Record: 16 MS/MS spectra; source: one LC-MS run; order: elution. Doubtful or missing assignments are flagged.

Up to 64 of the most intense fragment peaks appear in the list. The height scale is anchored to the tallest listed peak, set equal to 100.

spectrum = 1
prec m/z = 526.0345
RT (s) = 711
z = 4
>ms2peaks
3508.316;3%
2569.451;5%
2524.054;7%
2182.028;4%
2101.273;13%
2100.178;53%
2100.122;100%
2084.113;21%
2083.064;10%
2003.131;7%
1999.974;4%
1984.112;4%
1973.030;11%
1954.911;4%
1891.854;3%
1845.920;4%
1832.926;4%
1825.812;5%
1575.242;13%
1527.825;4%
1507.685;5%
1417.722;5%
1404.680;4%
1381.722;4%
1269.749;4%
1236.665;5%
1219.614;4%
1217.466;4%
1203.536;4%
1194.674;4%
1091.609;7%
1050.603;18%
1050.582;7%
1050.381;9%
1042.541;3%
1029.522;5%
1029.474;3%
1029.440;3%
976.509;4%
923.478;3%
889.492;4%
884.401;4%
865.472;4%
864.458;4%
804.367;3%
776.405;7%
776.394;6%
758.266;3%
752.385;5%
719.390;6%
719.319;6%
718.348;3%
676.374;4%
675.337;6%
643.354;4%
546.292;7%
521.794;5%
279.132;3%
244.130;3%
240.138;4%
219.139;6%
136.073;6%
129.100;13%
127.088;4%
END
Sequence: KKENDHLFLSLTEQRKD
Estimated probability: 0.99
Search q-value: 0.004 | Observed mass: 2100.109 Da
Labelled peaks: 129.10 (b2^2+); 1973.03 (y16); 546.29 (y4); 776.39 (y6); 675.34 (y5); 752.39 (b6); 1236.67 (y10); 521.79 (p-17^4+); 976.51 (y8); 1194.67 (b10-18); 889.49 (y7); 865.47 (b7); 1219.61 (y10-17); 244.13 (y2-18)

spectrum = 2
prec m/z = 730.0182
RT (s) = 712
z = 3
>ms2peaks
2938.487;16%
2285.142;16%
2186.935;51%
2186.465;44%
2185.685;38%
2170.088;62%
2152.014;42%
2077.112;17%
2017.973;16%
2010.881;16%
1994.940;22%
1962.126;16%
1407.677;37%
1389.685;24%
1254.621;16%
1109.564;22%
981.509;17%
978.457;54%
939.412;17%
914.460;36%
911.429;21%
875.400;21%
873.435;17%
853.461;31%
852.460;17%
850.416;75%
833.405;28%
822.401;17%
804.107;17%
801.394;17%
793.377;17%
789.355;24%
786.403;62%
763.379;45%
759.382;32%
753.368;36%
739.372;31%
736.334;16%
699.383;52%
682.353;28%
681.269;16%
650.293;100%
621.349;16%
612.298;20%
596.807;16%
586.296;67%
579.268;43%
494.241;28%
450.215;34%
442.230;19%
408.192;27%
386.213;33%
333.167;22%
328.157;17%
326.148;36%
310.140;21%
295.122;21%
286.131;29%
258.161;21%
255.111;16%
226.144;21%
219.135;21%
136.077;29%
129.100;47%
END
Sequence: DPSKPGGNVEGATQSLAEQM[Oxidation]R
Estimated probability: 0.90
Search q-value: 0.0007 | Observed mass: 2187.033 Da
Labelled peaks: 650.29 (y5); 850.42 (y7); 586.30 (y5-64); 978.46 (y8); 699.38 (y6-64); 763.38 (y6); 579.27 (y4); 1407.68 (b15-18); 326.15 (internal-PGGN); 753.37 (b8); 450.22 (y3); 386.21 (y3-64); 833.41 (y7-17); 1109.56 (b12); 258.16 (y2-64); 442.23 (internal-LAEQ); 981.51 (b10); 852.46 (b9); 736.33 (b8-17); 596.81 (b13-18^2+)

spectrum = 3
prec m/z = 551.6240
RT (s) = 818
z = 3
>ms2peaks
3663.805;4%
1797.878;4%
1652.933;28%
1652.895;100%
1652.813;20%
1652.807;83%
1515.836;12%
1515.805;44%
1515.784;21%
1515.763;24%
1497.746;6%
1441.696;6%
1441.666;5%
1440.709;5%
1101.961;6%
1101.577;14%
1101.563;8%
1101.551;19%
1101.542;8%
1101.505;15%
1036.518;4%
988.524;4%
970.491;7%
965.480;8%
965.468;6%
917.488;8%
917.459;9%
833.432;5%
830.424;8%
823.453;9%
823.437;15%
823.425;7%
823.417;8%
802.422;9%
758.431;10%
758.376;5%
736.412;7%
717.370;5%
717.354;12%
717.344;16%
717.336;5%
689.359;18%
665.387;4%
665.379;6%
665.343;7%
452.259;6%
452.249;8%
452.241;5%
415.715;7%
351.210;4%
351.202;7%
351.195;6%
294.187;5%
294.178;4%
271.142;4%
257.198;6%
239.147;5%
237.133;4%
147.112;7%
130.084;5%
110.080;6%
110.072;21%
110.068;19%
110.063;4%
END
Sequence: HPRYYISANVTGFK
Estimated probability: 0.99
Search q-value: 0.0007 | Observed mass: 1651.850 Da
Labelled peaks: 1515.81 (y13); 110.07 (immonium H); 689.36 (a5); 717.34 (b5); 917.46 (b7); 802.42 (a6); 830.42 (b6); 452.25 (y4); 823.43 (y8); 147.11 (y1); 970.49 (b8-18); 351.20 (y3); 415.72 (b6^2+); 736.41 (y7); 665.38 (y6); 1497.75 (y13-18); 758.38 (y13^2+); 130.08 (y1-17); 988.52 (b8); 294.18 (y2)

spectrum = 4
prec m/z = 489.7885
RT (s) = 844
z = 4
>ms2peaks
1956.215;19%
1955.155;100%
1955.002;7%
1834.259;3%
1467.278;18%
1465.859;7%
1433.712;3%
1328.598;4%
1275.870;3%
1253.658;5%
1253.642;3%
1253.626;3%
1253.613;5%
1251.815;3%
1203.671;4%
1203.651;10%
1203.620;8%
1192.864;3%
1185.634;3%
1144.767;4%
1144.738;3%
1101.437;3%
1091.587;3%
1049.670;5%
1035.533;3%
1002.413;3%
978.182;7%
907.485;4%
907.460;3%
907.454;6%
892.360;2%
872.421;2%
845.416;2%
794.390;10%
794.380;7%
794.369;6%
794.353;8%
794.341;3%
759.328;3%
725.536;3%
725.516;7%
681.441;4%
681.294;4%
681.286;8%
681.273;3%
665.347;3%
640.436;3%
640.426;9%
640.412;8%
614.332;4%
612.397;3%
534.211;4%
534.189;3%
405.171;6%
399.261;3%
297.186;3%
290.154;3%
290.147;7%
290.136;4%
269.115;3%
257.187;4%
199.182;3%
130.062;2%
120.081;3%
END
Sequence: IIRKEIPAKIIFEDDR
Estimated probability: 0.99
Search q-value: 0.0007 | Observed mass: 1955.125 Da
Labelled peaks: 1203.65 (y10); 681.29 (y5); 640.41 (b5); 290.15 (y2); 907.45 (y7); 794.37 (y6); 405.17 (y3); 1049.67 (b9); 534.21 (y4); 1144.77 (b10-18); 1185.63 (y10-18); 120.08 (immonium F); 1275.87 (b11); 1035.53 (y8); 199.18 (a2)

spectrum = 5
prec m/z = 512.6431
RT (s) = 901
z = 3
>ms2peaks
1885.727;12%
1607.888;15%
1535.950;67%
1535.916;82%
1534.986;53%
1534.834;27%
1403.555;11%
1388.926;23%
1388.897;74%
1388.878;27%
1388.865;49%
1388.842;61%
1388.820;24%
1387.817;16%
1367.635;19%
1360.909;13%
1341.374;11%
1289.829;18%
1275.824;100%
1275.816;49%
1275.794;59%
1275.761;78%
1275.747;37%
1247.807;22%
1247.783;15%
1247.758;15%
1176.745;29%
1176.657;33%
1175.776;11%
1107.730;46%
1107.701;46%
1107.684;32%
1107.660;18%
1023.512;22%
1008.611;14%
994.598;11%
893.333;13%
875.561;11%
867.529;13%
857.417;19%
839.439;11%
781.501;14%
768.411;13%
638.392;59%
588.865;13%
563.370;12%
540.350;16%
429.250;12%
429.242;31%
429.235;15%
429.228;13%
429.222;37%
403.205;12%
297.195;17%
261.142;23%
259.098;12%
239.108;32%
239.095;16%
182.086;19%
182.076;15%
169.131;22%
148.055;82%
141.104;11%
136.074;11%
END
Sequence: VPAKVASKNVIPALE
Estimated probability: 0.90
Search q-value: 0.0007 | Observed mass: 1534.907 Da
Labelled peaks: 148.06 (y1); 1535.92 (p); 1275.79 (b13); 638.39 (b13^2+); 1388.87 (b14); 1107.68 (b11); 429.24 (internal-SKNV); 261.14 (y2); 169.13 (a2); 297.20 (internal-PAK); 429.24 (y4); 1247.78 (a13); 781.50 (b8); 994.60 (b10)

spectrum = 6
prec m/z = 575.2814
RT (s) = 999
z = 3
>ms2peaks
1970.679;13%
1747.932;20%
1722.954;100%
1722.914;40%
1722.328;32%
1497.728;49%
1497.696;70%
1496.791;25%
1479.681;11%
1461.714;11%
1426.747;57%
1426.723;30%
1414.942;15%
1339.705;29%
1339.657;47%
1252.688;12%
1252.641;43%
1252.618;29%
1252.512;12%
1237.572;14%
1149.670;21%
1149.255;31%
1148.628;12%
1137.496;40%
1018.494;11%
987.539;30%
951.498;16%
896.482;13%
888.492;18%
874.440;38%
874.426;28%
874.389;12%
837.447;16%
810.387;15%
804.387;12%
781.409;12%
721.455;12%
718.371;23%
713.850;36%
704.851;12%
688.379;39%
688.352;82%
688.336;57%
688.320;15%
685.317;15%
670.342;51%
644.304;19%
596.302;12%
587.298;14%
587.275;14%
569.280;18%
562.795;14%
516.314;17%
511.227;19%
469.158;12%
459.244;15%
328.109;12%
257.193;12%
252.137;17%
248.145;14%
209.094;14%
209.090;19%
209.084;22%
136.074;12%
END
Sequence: EPASSGAHIWPDDITK
Estimated probability: 0.99
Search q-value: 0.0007 | Observed mass: 1722.822 Da
Labelled peaks: 688.35 (y6); 670.34 (y12^2+); 1497.73 (y14); 1339.66 (y12); 1252.64 (y11); 713.85 (y13^2+); 1426.72 (y13); 987.54 (y8); 874.43 (y7); 511.23 (b6-18); 569.28 (p-18^3+); 459.24 (y4-17); 562.80 (y9^2+); 209.09 (b2-18); 704.85 (y13-18^2+); 1479.68 (y14-18); 1018.49 (b10-18)

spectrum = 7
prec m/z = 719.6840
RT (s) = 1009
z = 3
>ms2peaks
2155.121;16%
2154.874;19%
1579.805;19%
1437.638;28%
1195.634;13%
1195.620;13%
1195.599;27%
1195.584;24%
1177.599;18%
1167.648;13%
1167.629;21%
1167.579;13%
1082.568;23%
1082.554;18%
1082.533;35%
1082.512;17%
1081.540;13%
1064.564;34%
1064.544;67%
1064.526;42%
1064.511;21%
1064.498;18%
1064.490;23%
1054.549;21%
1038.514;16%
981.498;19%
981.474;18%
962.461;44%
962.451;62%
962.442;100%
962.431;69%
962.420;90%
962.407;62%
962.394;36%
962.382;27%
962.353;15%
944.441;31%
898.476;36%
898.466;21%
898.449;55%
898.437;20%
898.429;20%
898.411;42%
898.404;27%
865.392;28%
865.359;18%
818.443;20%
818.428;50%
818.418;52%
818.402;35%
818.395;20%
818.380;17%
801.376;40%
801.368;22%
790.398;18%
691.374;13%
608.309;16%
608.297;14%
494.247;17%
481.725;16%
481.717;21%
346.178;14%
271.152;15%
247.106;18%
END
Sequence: [Gln->pyro-Glu]-QPREPQVYTLPPSREEM[Oxidation]T
Estimated probability: 0.90
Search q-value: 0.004 | Observed mass: 2156.030 Da
Labelled peaks: 962.42 (y8); 818.42 (b7); 801.38 (b7-17); 1082.53 (b9); 944.44 (y8-18); 1167.63 (a10); 481.72 (y8^2+); 1064.51 (b9-18); 1054.55 (a9); 898.43 (y8-64); 1177.60 (b10-18); 981.47 (b8); 865.36 (y7); 494.25 (b4); 608.31 (internal-PREPQ); 1195.62 (b10)

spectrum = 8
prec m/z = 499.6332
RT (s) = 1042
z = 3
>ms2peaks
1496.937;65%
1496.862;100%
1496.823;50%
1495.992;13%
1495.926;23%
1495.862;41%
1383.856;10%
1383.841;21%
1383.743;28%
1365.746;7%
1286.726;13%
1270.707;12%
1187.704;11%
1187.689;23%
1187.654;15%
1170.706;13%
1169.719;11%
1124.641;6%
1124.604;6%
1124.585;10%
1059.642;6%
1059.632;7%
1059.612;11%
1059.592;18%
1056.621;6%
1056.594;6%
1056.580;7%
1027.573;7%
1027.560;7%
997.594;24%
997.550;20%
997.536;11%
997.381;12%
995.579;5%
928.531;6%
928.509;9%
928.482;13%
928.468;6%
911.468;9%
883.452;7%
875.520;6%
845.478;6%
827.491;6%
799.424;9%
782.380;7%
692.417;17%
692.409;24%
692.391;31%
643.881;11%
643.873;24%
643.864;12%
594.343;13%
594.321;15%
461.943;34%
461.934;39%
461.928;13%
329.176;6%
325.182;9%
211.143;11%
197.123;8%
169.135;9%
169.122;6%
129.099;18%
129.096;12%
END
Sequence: LLPNIFFTIKYK
Estimated probability: 0.70
Observed mass: 1495.878 Da
Labelled peaks: 1496.86 (p); 461.93 (y11^3+); 692.41 (y11^2+); 1383.84 (y11); 129.10 (y1-18); 594.34 (b10^2+); 1170.71 (b10-17); 1270.71 (y10); 1187.70 (b10); 1169.72 (b10-18); 1059.63 (b9); 1365.75 (y11-18); 845.48 (b7); 928.53 (b8-18); 827.49 (b7-18)

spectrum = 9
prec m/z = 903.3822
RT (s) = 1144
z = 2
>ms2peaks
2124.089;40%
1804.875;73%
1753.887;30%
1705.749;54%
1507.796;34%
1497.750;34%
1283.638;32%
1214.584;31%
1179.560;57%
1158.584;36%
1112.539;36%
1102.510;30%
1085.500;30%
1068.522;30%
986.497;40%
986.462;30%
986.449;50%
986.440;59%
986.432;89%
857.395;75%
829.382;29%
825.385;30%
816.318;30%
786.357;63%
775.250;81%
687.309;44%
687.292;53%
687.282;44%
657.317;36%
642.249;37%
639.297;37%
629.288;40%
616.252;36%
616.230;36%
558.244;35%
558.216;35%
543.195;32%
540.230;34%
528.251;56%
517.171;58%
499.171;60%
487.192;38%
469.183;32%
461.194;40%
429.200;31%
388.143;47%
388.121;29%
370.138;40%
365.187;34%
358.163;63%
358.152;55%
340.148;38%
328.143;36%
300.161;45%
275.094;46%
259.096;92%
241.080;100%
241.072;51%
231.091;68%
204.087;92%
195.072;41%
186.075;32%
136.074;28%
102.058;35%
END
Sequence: VAEEEEVAEVEEEEAD
Estimated probability: 0.99
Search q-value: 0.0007 | Observed mass: 1804.750 Da
Labelled peaks: 986.43 (b9); 857.40 (b8); 786.36 (b7); 300.16 (b3); 687.28 (b6); 558.24 (b5); 102.06 (immonium E); 540.23 (b5-18); 1214.58 (b11); 429.20 (b4); 1085.50 (b10)

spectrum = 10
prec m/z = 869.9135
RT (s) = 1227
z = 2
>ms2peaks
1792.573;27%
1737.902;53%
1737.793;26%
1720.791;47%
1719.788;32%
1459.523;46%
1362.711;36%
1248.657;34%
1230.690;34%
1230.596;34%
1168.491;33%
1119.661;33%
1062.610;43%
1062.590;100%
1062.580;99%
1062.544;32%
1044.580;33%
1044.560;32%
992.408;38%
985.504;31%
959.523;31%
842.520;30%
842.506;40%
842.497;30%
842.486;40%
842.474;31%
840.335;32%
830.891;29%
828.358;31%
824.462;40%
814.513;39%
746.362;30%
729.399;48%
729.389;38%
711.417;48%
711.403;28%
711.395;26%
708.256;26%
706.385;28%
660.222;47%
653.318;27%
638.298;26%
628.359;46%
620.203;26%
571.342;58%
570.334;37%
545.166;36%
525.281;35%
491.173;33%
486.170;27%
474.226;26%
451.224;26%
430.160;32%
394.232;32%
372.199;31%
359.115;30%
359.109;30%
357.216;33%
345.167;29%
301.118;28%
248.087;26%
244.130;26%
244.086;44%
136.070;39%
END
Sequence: KDITLGTLGYGENEDN
Estimated probability: 0.99
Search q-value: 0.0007 | Observed mass: 1737.812 Da
Labelled peaks: 1062.58 (b10); 571.34 (b5); 729.40 (b7); 660.22 (y6-17); 628.36 (b6); 824.46 (b8-18); 814.51 (a8); 992.41 (y9-18); 1362.71 (b13); 1248.66 (b12); 1230.60 (b12-18); 1168.49 (y11); 357.22 (b3); 1044.58 (b10-18); 491.17 (y4); 430.16 (internal-GENE); 359.12 (y3-18); 842.50 (b8); 746.36 (b14^2+); 711.40 (b7-18); 301.12 (internal-GEN); 248.09 (y2); 244.13 (b2); 620.20 (y5)

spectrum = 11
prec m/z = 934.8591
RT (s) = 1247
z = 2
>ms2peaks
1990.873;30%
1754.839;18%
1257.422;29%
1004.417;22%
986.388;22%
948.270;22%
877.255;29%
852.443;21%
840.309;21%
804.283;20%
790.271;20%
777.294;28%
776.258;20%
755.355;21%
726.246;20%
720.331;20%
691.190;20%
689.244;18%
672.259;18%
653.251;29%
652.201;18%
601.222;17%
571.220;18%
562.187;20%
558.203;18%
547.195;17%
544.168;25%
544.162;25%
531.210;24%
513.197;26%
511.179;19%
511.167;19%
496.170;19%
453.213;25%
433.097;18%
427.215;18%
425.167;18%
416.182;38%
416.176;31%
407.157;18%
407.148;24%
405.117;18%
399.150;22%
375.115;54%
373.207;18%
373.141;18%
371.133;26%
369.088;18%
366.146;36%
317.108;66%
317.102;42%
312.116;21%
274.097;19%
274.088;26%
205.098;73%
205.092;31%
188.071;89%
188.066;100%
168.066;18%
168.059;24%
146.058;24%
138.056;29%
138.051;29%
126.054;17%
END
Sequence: SDNVDSADAEEDDSDVW
Estimated probability: 0.90
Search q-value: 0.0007 | Observed mass: 1867.704 Da
Labelled peaks: 205.10 (y1); 317.11 (b3); 416.18 (b4); 513.20 (b5-18); 531.21 (b5); 399.15 (b4-17); 1004.42 (b10); 986.39 (b10-18); 804.28 (b8); 672.26 (b7-17); 601.22 (b6-17)

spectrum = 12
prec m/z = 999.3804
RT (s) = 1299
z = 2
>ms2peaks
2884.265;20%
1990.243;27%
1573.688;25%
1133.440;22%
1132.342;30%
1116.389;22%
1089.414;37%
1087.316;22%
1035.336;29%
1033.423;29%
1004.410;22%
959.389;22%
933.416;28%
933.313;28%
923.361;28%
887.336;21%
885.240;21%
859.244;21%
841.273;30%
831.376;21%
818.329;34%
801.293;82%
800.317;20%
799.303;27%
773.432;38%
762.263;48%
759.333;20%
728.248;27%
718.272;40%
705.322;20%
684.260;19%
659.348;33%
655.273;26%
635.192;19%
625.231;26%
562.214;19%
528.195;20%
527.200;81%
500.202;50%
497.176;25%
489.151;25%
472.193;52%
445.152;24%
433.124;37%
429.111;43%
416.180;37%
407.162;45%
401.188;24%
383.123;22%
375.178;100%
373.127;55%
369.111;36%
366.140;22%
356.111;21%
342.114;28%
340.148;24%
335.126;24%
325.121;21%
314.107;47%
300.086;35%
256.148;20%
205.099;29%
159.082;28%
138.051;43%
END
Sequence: ESDNVDSADAEEDDSDVW
Estimated probability: 0.90
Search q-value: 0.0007 | Observed mass: 1996.746 Da
Labelled peaks: 801.29 (b8-17); 527.20 (b5-18); 314.11 (b3-18); 718.27 (y6-18); 416.18 (internal-SDNV); 433.12 (internal-DDSD); 818.33 (b8); 205.10 (y1); 489.15 (internal-EEDD); 401.19 (y3-18); 1133.44 (b11); 1116.39 (b11-17); 1004.41 (b10); 800.32 (b8-18); 528.20 (b5-17)

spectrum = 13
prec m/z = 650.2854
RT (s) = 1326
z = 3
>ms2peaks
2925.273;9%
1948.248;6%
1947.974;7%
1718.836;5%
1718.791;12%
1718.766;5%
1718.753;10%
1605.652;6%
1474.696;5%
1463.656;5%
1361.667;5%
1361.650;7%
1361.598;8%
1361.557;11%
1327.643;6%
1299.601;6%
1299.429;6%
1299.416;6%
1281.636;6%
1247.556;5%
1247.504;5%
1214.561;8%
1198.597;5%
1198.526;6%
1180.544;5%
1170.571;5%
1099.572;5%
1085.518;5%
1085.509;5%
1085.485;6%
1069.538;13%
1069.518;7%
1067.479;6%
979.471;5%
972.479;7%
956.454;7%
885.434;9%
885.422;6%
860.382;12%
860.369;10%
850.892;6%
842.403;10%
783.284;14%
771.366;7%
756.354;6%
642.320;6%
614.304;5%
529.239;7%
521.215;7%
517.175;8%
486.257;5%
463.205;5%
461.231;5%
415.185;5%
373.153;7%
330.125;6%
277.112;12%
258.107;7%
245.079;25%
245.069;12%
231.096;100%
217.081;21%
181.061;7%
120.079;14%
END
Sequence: DEFEEAEQVREENLPD
Estimated probability: 0.90
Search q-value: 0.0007 | Observed mass: 1947.834 Da
Labelled peaks: 231.10 (y2); 245.08 (b2); 217.08 (a2); 120.08 (immonium F); 1718.75 (b14); 529.24 (internal-REEN); 1605.65 (b13); 850.89 (b14-18^2+); 330.13 (internal-EEA); 1299.60 (y11); 1281.64 (y11-18); 486.26 (y8^2+); 1099.57 (y9)

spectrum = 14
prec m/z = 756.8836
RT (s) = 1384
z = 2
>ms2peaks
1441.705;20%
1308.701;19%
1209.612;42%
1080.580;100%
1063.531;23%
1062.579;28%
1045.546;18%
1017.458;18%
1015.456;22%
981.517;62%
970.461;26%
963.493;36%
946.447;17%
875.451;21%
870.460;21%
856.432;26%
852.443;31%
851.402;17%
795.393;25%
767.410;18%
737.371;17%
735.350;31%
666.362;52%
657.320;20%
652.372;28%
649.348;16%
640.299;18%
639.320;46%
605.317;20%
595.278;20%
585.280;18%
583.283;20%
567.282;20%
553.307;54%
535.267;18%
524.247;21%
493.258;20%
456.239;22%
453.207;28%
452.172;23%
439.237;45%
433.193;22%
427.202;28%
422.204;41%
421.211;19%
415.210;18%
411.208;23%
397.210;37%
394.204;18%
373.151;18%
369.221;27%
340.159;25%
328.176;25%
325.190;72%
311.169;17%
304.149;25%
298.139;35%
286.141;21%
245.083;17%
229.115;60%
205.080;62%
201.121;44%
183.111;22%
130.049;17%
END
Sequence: EVSVGANPVQVEVGE
Estimated probability: 0.99
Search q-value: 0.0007 | Observed mass: 1511.753 Da
Labelled peaks: 1080.58 (b11); 325.19 (internal-PVQ); 205.08 (y2); 981.52 (b10); 229.12 (b2); 639.32 (b7-18); 201.12 (a2); 1209.61 (b12); 397.21 (b4-18); 963.49 (b10-18); 298.14 (b3-18); 652.37 (internal-PVQVEV); 1062.58 (b11-18); 970.46 (y9); 856.43 (y8); 304.15 (y3); 340.16 (internal-GANP); 1063.53 (b11-17); 456.24 (internal-VQVE); 433.19 (y4); 286.14 (y3-18); 657.32 (b7); 1308.70 (b13); 415.21 (b4); 640.30 (b7-17); 737.37 (b8-17); 130.05 (y1-18); 311.17 (internal-NPV)

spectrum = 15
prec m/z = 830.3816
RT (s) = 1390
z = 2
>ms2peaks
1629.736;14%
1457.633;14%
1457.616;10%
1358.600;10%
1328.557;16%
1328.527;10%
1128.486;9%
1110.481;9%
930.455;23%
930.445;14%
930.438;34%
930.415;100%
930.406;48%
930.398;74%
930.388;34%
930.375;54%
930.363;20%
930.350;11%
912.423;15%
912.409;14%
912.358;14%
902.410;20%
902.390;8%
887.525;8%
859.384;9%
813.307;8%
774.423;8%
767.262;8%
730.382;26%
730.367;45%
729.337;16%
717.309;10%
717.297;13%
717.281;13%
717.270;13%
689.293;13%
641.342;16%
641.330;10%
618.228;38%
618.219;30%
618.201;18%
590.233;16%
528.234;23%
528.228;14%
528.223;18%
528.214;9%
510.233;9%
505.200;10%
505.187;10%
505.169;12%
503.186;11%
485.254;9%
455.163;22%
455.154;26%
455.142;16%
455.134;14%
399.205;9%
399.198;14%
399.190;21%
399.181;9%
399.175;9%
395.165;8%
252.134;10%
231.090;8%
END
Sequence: DSHDYVNVPTAEEIA
Estimated probability: 0.99
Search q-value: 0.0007 | Observed mass: 1658.749 Da
Labelled peaks: 930.40 (b8); 730.37 (y7); 618.22 (b5); 455.15 (b4); 399.19 (internal-PTAE); 902.41 (a8); 1328.56 (b12); 729.34 (b13^2+); 528.23 (internal-PTAEE); 912.41 (b8-18); 717.28 (b6); 689.29 (a6); 503.19 (internal-SHDY); 1457.62 (b13); 1128.49 (b10); 1110.48 (b10-18); 813.31 (b7-18)

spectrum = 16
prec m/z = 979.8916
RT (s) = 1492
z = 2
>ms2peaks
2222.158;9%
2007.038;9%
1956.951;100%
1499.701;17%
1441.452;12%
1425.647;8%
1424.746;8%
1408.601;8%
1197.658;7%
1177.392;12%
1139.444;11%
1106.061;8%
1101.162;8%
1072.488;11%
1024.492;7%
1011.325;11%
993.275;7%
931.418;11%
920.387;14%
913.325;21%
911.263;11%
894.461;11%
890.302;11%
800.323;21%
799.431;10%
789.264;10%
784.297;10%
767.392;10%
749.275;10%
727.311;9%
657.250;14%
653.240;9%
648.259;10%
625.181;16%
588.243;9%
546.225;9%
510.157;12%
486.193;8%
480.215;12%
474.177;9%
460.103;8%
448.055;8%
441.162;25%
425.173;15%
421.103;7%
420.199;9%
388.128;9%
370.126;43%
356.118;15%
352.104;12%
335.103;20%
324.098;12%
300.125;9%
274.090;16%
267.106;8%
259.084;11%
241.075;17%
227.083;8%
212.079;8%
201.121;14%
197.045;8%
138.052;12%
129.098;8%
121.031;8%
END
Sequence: [Gln->pyro-Glu]-QEEADNNEDPSIEEEDL
Estimated probability: 0.90
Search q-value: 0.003 | Observed mass: 1957.769 Da
Labelled peaks: 370.13 (b3); 441.16 (b4); 913.33 (b8); 241.08 (b2); 352.10 (b3-18); 1011.33 (b9-17); 931.42 (y8); 784.30 (b7)

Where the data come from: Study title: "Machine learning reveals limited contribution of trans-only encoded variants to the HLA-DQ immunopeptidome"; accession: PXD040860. This sample is of Homo sapiens origin. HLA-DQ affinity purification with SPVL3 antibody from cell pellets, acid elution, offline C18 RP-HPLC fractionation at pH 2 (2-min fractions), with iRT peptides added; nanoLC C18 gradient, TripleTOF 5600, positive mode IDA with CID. Conditions of this sample: run type: fraction series; strain: IHW09031; material: HLA-homozygous B lymphoblastoid cells; medium: RPMI with 15% fetal bovine serum and sodium pyruvate; extract: HLA-DQ-bound peptides (SPVL3 antibody affinity eluate); fraction: RP-HPLC fraction 20. The peptides went into the measurement without being digested by a protease. The peptides were measured on TripleTOF 5600.